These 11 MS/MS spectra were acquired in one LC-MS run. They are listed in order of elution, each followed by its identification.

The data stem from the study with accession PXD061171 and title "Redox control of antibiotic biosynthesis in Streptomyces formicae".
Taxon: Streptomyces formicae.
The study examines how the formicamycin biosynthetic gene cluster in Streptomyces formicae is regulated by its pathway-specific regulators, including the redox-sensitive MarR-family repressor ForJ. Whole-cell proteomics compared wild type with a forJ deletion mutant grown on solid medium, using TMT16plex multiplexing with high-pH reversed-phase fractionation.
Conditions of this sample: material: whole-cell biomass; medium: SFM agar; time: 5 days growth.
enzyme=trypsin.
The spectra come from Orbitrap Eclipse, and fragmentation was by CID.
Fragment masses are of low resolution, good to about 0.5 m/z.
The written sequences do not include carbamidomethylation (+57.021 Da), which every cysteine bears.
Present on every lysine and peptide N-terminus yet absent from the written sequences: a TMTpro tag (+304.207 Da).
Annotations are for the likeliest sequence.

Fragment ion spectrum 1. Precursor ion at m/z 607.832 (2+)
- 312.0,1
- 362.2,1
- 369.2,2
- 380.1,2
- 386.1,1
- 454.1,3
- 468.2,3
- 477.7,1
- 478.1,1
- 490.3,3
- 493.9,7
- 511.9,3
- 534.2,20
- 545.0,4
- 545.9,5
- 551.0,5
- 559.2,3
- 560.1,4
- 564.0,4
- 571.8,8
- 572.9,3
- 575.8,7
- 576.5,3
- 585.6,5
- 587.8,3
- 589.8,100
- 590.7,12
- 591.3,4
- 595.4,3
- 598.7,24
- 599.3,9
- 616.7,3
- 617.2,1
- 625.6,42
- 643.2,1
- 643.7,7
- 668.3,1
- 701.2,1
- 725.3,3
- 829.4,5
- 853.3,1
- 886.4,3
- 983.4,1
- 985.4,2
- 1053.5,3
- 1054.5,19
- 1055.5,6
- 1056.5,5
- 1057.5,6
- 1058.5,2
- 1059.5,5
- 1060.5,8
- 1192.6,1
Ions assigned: 725.3 [y8] | 490.3 [b2 +GQ] | 829.4 [b6] | 886.4 [b7 +G] | 598.7 [precursor-H2O++]
Sequence: GQGPGQGPGR
P(correct): 90%

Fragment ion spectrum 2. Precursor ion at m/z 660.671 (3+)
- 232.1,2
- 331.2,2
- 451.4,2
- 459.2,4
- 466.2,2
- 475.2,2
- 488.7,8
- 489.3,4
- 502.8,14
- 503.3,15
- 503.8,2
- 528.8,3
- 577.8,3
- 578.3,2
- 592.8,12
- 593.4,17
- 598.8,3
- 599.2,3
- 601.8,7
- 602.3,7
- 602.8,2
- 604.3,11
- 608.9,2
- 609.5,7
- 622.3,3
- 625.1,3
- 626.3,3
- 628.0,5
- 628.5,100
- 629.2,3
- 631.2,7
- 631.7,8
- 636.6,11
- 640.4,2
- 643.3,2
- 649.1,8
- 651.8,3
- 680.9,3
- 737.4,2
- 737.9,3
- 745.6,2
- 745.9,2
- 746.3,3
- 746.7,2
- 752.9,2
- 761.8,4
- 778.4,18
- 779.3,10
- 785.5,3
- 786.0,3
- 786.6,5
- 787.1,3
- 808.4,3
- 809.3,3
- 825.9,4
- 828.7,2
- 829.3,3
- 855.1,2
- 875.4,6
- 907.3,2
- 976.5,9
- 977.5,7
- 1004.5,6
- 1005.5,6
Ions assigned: 232.1 [y2 +GR] | 459.2 [y5 +GAV] | 622.3 [y6 +Y] | 808.4 [y8 +DA] | 1004.5 [y10 +PV] | 502.8 [y10++] | 601.8 [y12++ +PT] | 778.4 [b5] | 875.4 [b6 +P] | 976.5 [b7 +T] | 604.3 [y6-H2O] | 592.8 [y12-H2O++] | 779.3 [b5 isotope] | 977.5 [b7 isotope]
Sequence: AESADPTPVDAYGAVGR
P(correct): 99%

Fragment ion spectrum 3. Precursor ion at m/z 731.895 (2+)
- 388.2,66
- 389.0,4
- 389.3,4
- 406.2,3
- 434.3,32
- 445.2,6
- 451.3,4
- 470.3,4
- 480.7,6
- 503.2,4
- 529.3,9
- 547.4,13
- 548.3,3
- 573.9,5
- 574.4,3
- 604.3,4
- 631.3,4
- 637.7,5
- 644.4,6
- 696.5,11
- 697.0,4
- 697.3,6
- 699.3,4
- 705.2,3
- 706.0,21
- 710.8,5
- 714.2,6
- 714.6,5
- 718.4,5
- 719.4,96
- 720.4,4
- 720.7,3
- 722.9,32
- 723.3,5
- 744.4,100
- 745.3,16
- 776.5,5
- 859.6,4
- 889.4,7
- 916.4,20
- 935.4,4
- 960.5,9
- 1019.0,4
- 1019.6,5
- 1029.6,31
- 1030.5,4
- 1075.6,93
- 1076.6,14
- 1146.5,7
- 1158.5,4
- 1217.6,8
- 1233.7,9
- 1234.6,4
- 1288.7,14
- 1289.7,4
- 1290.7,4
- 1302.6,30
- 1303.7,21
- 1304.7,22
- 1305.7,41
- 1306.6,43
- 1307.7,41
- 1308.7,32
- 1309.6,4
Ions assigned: 388.2 [y4] | 503.2 [y5 +D] | 574.4 [y6 +A] | 744.4 [y8 +GL] | 916.4 [y10 +GD] | 1029.6 [y11 +L] | 434.3 [b1 +E] | 547.4 [b2 +L] | 604.3 [b3 +G] | 719.4 [b4 +D] | 776.5 [b5 +G] | 889.4 [b6 +L] | 960.5 [b7 +A] | 1075.6 [b8 +D] | 1146.5 [b9 +A] | 1217.6 [b10 +A] | 1288.7 [b11 +A] | 529.3 [b2-H2O] | 406.2 [a1] | 722.9 [precursor-H2O++] | 548.3 [b2 isotope] | 720.4 [b4 isotope] | 745.3 [y8 isotope] | 1030.5 [y11 isotope] | 1076.6 [b8 isotope] | 1289.7 [b11 isotope]
Sequence: ELGDGLADAAAR
P(correct): 99%

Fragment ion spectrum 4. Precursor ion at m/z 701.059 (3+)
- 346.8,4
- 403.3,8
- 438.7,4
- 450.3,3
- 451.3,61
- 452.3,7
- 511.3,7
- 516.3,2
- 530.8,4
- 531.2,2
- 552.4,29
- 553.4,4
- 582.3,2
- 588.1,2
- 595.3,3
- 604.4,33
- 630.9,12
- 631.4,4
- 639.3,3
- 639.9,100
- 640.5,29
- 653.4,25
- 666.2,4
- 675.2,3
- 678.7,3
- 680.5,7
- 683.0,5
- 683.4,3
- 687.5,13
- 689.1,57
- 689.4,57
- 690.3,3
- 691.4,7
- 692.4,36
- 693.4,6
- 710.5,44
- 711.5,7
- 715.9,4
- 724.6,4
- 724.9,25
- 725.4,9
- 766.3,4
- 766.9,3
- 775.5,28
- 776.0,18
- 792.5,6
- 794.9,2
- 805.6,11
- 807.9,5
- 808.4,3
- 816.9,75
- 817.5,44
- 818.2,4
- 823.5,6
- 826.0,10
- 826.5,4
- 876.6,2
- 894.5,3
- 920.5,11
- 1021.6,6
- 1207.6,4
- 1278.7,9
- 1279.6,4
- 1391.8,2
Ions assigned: 451.3 [y1 +K] | 552.4 [y2 +T] | 653.4 [y3 +T] | 710.5 [y4 +G] | 823.5 [y5 +I] | 894.5 [y6 +A] | 691.4 [b4] | 792.5 [b5 +T] | 920.5 [b7 +GA] | 1021.6 [b8 +T] | 511.3 [b8++] | 1207.6 [b10 +GE] | 1278.7 [b11 +A] | 639.9 [b11++] | 1391.8 [b12 +I] | 724.9 [b13++ +G] | 775.5 [b14++ +T] | 826.0 [b15++ +T] | 692.4 [y4-H2O] | 805.6 [y5-H2O] | 876.6 [y6-H2O] | 530.8 [b9-H2O++] | 595.3 [b10-H2O++] | 630.9 [b11-H2O++] | 687.5 [b12-H2O++] | 715.9 [b13-H2O++] | 816.9 [b15-H2O++] | 604.4 [b3 or b10++] | 452.3 [y1 isotope] | 553.4 [y2 isotope] | 711.5 [y4 isotope] | 1279.6 [b11 isotope]
Sequence: ADLSTGATGEAIGTTK
P(correct): 99%

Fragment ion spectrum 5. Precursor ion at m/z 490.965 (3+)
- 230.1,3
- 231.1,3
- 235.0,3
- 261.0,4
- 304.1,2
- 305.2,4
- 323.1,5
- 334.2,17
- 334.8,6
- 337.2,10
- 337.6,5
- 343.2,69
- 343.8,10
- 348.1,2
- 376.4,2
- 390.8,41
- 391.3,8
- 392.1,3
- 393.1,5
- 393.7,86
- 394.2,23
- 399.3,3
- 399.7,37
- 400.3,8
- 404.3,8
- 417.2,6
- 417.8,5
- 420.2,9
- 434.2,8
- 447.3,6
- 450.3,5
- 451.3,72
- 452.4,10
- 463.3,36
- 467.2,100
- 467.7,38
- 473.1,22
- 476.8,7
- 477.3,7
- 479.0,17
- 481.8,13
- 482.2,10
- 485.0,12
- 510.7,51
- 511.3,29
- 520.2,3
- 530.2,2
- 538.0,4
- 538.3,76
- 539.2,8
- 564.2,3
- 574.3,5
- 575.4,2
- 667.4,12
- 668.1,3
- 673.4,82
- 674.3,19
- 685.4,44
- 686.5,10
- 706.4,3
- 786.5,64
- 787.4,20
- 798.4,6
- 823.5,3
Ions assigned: 451.3 [y1 +K] | 538.3 [y2 +S] | 685.4 [y3 +F] | 343.2 [y3++] | 798.4 [y4 +L] | 399.7 [y4++] | 477.3 [b2 +GD] | 574.3 [b3 +P] | 673.4 [b4 +V] | 337.2 [b4++] | 786.5 [b5 +L] | 393.7 [b5++] | 467.2 [b6++ +F] | 510.7 [b7++ +S] | 434.2 [y1-NH3] | 667.4 [y3-H2O] | 485.0 [precursor-H2O+++] | 452.4 [y1 isotope] | 539.2 [y2 isotope] | 575.4 [b3 isotope] | 674.3 [b4 isotope] | 686.5 [y3 isotope] | 787.4 [b5 isotope]
Sequence: GDPVLFSK
P(correct): 99%

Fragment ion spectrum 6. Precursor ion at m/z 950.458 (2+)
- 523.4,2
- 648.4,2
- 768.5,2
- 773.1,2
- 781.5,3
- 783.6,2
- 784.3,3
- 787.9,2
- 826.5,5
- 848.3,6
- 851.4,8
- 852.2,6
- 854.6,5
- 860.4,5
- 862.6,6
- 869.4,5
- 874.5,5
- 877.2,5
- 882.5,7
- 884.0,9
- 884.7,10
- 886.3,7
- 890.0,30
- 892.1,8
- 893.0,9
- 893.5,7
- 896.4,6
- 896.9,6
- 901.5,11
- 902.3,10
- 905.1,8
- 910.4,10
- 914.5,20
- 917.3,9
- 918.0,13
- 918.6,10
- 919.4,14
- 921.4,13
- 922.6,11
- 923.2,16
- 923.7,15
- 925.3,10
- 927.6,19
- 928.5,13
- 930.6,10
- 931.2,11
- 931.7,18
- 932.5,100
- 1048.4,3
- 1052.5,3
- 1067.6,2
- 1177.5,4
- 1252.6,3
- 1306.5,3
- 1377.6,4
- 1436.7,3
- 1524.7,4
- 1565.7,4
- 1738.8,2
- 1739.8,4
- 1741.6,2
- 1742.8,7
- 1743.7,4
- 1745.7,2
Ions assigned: 648.4 [y5] | 848.3 [y7 +AE] | 1048.4 [y9 +AE] | 1177.5 [y10 +E] | 1306.5 [y11 +E] | 1377.6 [y12 +A] | 1524.7 [y13 +F] | 523.4 [b2 +AF] | 923.2 [b6] | 1052.5 [b7 +E] | 1252.6 [b9 +AE] | 1436.7 [b11 +LA] | 1565.7 [b12 +E]
Sequence: AFAEEAEAELAECR
P(correct): 90%

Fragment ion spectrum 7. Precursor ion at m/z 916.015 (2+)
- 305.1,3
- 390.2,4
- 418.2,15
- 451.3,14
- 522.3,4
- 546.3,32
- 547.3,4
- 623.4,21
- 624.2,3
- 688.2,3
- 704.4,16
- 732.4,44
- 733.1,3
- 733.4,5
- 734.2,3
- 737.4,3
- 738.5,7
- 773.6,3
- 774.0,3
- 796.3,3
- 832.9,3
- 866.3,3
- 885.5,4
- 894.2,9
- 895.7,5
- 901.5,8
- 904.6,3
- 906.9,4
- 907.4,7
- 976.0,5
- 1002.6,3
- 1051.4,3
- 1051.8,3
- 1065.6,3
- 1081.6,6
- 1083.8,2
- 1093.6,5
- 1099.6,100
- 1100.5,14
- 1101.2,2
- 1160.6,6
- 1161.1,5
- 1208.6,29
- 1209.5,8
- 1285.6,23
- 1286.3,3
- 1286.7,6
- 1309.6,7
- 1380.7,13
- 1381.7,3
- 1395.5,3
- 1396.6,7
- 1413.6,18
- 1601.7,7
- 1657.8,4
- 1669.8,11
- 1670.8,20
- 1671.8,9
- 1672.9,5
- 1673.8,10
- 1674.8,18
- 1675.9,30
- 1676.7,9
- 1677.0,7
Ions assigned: 451.3 [y1 +K] | 522.3 [y2 +A] | 623.4 [y3 +T] | 738.5 [y4 +D] | 901.5 [y5 +Y] | 1002.6 [y6 +T] | 1099.6 [y7 +P] | 1285.6 [y8 +W] | 1413.6 [y9 +Q] | 418.2 [b1 +L] | 546.3 [b2 +Q] | 732.4 [b3 +W] | 1093.6 [b6 +PTY] | 1208.6 [b7 +D] | 1309.6 [b8 +T] | 1380.7 [b9 +A] | 1081.6 [y7-H2O] | 1396.6 [y9-NH3] | 390.2 [a1] | 704.4 [a3] | 1065.6 [a6] | 547.3 [b2 isotope] | 624.2 [y3 isotope] | 1100.5 [y7 isotope] | 1209.5 [b7 isotope] | 1381.7 [b9 isotope]
Sequence: LQWPTYDTAK
P(correct): 99%

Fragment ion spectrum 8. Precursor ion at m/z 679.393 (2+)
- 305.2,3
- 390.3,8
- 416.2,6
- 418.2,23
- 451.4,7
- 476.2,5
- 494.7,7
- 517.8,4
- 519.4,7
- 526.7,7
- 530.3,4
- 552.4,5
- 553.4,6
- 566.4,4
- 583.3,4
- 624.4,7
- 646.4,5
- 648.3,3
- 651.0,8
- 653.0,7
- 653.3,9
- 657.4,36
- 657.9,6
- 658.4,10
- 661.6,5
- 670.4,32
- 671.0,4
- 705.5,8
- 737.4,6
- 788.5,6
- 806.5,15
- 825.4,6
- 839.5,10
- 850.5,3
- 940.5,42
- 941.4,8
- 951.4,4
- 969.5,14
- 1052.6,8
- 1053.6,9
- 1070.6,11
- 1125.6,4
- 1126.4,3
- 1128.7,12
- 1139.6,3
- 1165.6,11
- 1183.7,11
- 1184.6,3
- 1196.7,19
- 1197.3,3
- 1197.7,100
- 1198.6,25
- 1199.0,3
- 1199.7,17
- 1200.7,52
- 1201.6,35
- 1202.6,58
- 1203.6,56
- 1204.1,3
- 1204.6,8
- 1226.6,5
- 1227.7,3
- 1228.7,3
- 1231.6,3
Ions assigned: 552.4 [y4] | 653.3 [y5 +T] | 839.5 [y6 +W] | 940.5 [y7 +T] | 418.2 [b1 +L] | 519.4 [b2 +T] | 705.5 [b3 +W] | 806.5 [b4 +T] | 969.5 [b5 +Y] | 1070.6 [b6 +T] | 1183.7 [b7 +I] | 788.5 [b4-H2O] | 951.4 [b5-H2O] | 1052.6 [b6-H2O] | 1165.6 [b7-H2O] | 390.3 [a1] | 670.4 [precursor-H2O++] | 941.4 [y7 isotope] | 1184.6 [b7 isotope]
Sequence: LTWTYTIR
P(correct): 99%

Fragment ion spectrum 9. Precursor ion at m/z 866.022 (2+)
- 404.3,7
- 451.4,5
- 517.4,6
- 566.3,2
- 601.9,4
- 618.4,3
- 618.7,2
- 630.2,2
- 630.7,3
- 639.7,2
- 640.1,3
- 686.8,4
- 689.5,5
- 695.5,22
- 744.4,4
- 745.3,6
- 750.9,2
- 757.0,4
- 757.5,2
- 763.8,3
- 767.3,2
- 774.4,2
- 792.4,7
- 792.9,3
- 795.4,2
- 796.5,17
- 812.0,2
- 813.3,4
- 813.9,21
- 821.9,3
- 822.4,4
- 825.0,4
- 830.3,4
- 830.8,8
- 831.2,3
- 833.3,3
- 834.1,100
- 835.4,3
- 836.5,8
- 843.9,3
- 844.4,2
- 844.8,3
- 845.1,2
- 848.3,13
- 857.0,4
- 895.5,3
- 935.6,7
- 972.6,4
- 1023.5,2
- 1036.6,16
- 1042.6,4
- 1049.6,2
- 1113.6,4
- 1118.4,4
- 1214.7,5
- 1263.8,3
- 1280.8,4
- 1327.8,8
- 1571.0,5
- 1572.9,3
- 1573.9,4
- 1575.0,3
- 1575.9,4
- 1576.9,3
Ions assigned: 451.4 [y1 +K] | 695.5 [y3 +PF] | 796.5 [y4 +T] | 895.5 [y5 +V] | 1042.6 [y6 +M(ox)] | 1113.6 [y7 +A] | 1214.7 [y8 +T] | 1327.8 [y9 +L] | 404.3 [b1 +V] | 517.4 [b2 +L] | 618.4 [b3 +T] | 689.5 [b4 +A] | 836.5 [b5 +M(ox)] | 935.6 [b6 +V] | 1036.6 [b7 +T] | 1280.8 [b9 +PF]
Sequence: VLTAM(ox)VTPFK
P(correct): 99%

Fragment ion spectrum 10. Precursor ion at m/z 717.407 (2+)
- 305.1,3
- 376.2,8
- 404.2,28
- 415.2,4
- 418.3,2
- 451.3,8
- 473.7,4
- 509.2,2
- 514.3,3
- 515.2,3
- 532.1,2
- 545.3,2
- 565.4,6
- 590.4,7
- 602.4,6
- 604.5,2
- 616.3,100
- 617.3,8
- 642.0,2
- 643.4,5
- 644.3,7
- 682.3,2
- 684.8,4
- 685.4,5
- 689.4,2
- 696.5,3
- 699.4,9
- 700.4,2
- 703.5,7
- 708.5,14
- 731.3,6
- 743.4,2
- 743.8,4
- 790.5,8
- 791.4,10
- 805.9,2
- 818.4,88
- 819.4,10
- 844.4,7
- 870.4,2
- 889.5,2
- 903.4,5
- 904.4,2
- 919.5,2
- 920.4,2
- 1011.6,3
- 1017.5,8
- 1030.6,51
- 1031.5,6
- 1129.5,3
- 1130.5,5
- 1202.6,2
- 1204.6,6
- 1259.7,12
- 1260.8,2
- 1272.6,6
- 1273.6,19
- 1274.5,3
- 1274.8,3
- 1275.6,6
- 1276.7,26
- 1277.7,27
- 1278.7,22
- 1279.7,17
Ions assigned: 545.3 [y5] | 616.3 [y6 +A] | 731.3 [y7 +D] | 844.4 [y8 +L] | 1030.6 [y9 +W] | 404.2 [b1 +V] | 590.4 [b2 +W] | 703.5 [b3 +L] | 818.4 [b4 +D] | 889.5 [b5 +A] | 1017.5 [b7 +GA] | 1130.5 [b8 +L] | 1259.7 [b9 +E] | 685.4 [b3-H2O] | 376.2 [a1] | 790.5 [a4] | 708.5 [precursor-H2O++] | 617.3 [y6 isotope] | 819.4 [b4 isotope] | 1031.5 [y9 isotope] | 1260.8 [b9 isotope]
Sequence: VWLDAGALER
P(correct): 99%

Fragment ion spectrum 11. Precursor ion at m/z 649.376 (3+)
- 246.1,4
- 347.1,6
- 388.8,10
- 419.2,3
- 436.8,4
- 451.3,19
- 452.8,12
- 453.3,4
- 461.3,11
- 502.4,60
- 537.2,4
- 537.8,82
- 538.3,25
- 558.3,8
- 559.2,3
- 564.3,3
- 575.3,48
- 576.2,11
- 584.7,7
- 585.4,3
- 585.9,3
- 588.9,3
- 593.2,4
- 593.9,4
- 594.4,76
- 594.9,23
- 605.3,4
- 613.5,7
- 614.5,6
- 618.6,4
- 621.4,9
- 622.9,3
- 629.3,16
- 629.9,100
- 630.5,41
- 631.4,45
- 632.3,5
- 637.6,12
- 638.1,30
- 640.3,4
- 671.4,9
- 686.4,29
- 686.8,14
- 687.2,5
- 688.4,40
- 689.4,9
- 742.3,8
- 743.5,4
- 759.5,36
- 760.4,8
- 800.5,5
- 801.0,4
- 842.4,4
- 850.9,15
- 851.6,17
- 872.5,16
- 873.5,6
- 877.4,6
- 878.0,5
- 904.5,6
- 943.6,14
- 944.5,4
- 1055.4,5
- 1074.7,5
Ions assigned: 246.1 [y2 +AR] | 347.1 [y3 +T] | 461.3 [y4 +N] | 575.3 [y5 +N] | 688.4 [y6 +L] | 759.5 [y7 +A] | 872.5 [y8 +L] | 436.8 [y8++] | 943.6 [y9 +A] | 419.2 [b1 +N] | 388.8 [b4++ +PLF] | 904.5 [b5 +Q] | 452.8 [b5++] | 502.4 [b6++ +V] | 1074.7 [b7 +A] | 537.8 [b7++] | 594.4 [b8++ +L] | 629.9 [b9++ +A] | 686.4 [b10++ +L] | 800.5 [b12++ +NN] | 850.9 [b13++ +T] | 558.3 [y5-NH3] | 671.4 [y6-NH3] | 559.2 [y5-NH3 isotope] | 576.2 [y5 isotope] | 689.4 [y6 isotope] | 760.4 [y7 isotope] | 873.5 [y8 isotope] | 944.5 [y9 isotope]
Sequence: NPLFQVALALNNTAR
P(correct): 99%